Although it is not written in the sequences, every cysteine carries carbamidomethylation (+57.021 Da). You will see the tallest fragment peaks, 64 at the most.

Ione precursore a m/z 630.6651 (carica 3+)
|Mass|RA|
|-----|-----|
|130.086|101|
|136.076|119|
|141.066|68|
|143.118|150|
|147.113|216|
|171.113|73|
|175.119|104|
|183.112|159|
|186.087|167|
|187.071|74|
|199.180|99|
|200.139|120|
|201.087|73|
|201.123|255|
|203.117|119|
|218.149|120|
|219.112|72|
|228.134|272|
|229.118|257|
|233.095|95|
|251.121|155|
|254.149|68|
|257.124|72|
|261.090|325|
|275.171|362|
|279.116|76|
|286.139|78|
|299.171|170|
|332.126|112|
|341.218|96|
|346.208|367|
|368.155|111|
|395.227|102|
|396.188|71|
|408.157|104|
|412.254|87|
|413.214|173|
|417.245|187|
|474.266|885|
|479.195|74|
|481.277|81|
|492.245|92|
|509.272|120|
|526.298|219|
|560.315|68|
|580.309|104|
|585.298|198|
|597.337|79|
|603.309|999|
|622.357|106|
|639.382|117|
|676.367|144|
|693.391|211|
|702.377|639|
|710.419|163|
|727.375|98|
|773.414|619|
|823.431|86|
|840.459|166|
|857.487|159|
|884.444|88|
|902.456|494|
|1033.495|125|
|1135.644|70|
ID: LNANLLAFMEAVEGAAGAK
How sure: 99%
Mods: none | Molecular formula: C83H136N22O26S | Calculated monoisotopic mass: 1888.9717 Da | Share of listed intensity explained: 85% | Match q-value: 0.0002 | Protein: Adenylosuccinate synthetase (purA, B5Y8A7) | Location: 371-389 | Precursor neutral mass: 1888.973 Da
Labelled peaks: 603.309 = y7; 474.266 = y6; 702.377 = y8; 773.414 = y9; 902.456 = y10; 346.208 = y4; 275.171 = y3; 261.090 = int(ME); 228.134 = b2; 229.118 = int(VE); 201.123 = y2-17; 526.298 = b5; 147.113 = y1; 693.391 = b7-17; 585.298 = y7-18; 417.245 = y5; 413.214 = b4; 299.171 = b3; 186.087 = int(NA); 840.459 = b8-17; 710.419 = b7; 857.487 = b8; 251.121 = int(FM-28); 143.118 = int(AV-28); 1033.495 = y11; 509.272 = b5-17; 218.149 = y2; 200.139 = a2; 639.382 = b6; 332.126 = int(MEA); 622.357 = b6-17; 408.157 = int(FME); 130.086 = y1-17; 341.218 = int(NLL); 233.095 = int(ME-28); 884.444 = y10-18; 412.254 = int(ANLL); 286.139 = int(VEG); 279.116 = int(FM); 187.071 = int(EG); 479.195 = int(AFME); 201.087 = int(EA); 171.113 = int(AV); 257.124 = int(GAAG); 219.112 = int(AF); 396.188 = b4-17

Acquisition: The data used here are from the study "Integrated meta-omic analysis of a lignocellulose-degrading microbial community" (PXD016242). Recorded for this sample: organism: SEM1b microbial consortium (Ruminiclostridium thermocellum, Coprothermobacter proteolyticus, Methanothermobacter thermautotrophicus and others); material: cells from culture; medium: spruce cellulose medium; time: 18 h. Protease used: trypsin. The mass spectrometer used was Q Exactive, with HCD as the fragmentation method.